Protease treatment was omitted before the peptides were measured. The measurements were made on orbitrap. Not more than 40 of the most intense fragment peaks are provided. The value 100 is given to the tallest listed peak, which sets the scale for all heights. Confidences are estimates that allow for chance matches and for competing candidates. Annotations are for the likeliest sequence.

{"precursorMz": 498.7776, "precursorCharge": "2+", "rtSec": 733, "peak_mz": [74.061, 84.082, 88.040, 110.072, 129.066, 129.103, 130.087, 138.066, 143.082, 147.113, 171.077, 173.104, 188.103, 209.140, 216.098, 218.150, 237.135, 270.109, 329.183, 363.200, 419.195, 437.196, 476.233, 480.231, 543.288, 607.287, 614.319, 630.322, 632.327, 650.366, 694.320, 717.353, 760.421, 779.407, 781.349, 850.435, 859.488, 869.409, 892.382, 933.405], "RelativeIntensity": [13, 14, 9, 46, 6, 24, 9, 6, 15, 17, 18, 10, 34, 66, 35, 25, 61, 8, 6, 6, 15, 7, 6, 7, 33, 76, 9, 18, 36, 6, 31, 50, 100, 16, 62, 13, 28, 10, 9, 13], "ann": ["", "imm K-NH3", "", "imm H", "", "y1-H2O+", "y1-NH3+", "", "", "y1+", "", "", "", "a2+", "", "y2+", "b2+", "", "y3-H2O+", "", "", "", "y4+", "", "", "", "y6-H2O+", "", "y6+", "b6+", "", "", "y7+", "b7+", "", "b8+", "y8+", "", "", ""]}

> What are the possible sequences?
#1 HVKGVEEAK | 0.99
Likely also present: NTSSPM[+15.9949]STR (2+), giving b2+ 216.10; y3+ 363.20; y5+ 607.29; y6+ 694.32; y7+ 781.35